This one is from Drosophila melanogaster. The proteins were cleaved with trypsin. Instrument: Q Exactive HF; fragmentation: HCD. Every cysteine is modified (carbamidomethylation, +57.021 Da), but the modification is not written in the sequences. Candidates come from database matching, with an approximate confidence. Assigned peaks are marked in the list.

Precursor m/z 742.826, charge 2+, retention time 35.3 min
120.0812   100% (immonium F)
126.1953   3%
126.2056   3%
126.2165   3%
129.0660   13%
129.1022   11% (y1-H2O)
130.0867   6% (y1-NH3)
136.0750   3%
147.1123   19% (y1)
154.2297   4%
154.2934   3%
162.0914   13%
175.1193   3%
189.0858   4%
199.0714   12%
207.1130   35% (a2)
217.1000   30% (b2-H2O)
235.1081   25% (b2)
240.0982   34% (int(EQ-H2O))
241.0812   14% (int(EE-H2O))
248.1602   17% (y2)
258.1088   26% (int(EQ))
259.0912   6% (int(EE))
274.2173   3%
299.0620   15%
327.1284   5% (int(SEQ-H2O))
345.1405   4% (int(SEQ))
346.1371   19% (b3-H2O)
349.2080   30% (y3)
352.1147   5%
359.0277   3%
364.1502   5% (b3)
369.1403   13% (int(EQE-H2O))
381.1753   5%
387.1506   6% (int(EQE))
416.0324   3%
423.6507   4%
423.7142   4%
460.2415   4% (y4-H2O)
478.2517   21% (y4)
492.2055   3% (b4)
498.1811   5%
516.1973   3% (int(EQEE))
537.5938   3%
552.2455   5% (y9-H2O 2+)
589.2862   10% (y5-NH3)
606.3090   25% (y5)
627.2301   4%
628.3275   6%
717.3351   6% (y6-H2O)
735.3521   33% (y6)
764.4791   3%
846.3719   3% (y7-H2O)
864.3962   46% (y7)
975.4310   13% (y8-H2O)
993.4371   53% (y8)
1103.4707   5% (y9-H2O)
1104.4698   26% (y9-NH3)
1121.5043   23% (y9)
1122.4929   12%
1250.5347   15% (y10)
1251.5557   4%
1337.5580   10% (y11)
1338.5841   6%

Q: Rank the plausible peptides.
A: FSEQEEEQETTK (secure)